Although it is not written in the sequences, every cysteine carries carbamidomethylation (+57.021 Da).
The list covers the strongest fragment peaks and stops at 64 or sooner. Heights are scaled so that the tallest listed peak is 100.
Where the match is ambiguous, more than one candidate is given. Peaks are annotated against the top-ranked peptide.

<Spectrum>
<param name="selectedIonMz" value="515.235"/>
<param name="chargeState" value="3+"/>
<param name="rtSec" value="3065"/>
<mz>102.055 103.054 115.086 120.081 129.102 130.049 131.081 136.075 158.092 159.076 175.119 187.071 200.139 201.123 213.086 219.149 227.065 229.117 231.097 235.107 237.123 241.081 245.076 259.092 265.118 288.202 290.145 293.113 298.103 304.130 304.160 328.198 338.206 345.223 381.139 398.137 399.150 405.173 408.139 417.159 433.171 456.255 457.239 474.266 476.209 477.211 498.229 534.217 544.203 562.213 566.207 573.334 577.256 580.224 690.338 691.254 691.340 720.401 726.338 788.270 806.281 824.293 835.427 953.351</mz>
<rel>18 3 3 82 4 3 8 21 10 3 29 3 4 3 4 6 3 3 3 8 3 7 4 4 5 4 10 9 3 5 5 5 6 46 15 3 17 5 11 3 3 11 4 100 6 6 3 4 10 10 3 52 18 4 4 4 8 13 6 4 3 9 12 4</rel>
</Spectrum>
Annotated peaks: 175.119 (y1); 288.202 (y2); 345.223 (y3); 474.266 (y4); 573.334 (y5); 720.401 (y6); 835.427 (y7); 259.092 (b2); 417.159 (b4); 580.224 (b5); 824.293 (b7); 158.092 (y1-NH3); 328.198 (y3-NH3); 456.255 (y4-H2O); 457.239 (y4-NH3); 241.081 (b2-H2O); 298.103 (b3-H2O); 399.150 (b4-H2O); 562.213 (b5-H2O); 691.254 (b6-H2O); 806.281 (b7-H2O); 953.351 (b8-H2O); 102.055 (a1); 231.097 (a2); 131.081 (internal-GT-CO); 159.076 (internal-GT); 187.071 (internal-Q[+0.9840]G); 201.123 (internal-VE-CO); 227.065 (internal-ED-H2O); 229.117 (internal-VE); 237.123 (internal-TY-CO); 245.076 (internal-ED); 265.118 (internal-TY); 293.113 (internal-YE); 408.139 (internal-YED); 120.081 (Imm-F); 136.075 (Imm-Y)
Leading candidate: EQ[+0.9840]GTYEDFVEGLR
Probability correct: 0.98
Modified residues: deamidation on Q2
Calculated mass: 1542.6838 Da
Explained intensity: 77%
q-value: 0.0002
Source protein: Myosin light chain 4 (MYL4, P12829)
Observed mass: 1542.683 Da

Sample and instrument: The sample originates from Homo sapiens. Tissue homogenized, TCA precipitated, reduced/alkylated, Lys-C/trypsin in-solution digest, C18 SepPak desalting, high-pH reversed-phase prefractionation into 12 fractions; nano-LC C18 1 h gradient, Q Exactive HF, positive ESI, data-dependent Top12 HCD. Recorded for this sample: material: right atrium biopsy; clinical group: mitral valve regurgitation; fraction: 12. Digestion enzyme: trypsin. Fragmentation used: HCD.